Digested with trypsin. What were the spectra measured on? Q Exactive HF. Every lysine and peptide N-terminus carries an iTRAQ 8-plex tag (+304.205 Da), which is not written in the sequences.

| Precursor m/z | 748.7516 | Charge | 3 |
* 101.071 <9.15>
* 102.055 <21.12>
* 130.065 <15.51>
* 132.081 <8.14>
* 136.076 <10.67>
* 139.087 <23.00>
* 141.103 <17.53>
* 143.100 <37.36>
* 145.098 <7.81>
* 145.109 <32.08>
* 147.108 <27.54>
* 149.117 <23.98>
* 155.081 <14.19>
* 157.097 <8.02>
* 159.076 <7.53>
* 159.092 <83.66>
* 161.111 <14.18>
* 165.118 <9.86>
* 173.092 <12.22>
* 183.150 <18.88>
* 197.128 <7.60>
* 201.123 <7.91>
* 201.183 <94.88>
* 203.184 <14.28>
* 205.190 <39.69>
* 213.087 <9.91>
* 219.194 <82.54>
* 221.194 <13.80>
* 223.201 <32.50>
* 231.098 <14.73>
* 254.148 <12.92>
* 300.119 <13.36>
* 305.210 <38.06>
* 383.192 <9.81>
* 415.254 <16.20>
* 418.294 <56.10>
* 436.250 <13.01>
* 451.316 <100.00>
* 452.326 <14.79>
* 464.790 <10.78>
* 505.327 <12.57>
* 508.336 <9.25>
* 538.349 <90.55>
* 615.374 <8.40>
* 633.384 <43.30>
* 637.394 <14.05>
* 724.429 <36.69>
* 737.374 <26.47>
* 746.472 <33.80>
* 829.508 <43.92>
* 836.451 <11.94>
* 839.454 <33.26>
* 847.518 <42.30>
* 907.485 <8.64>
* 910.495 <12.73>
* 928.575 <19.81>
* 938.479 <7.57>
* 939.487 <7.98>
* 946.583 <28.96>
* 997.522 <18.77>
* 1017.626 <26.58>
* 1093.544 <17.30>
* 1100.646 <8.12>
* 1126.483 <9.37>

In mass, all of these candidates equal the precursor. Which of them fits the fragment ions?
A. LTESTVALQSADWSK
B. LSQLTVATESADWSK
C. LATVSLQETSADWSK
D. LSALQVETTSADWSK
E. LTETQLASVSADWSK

Option: B; peptide: LSQLTVATESADWSK. Looking at matched b and y ions, we get 8 for A, 13 for B, 8 for C, 8 for D and 7 for E.

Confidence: 0.99
Identified fragments: 101.071 imm. Q | 102.055 imm. E | 145.098 internal-AT-CO | 155.081 internal-AT-H2O | 159.076 internal-SA | 159.092 imm. W | 173.092 internal-AT | 201.123 internal-TV | 213.087 internal-TE-H2O | 231.098 internal-TE | 305.210 intact tag | 418.294 b1 | 451.316 y1 | 505.327 b2 | 538.349 y2 | 615.374 b3-H2O | 633.384 b3 | 724.429 y3 | 746.472 b4 | 829.508 b5-H2O | 839.454 y4 | 847.518 b5 | 910.495 y5 | 928.575 b6-H2O | 946.583 b6 | 997.522 y6 | 1017.626 b7 | 1100.646 b8-H2O
Likely co-fragmented peptide: MATEVAADPLGDEWK/3 at m/z 747.73, with 637.394 y2 | 737.374 b4 | 836.451 b5 | 907.485 b6 | 938.479 y5 | 1093.544 b8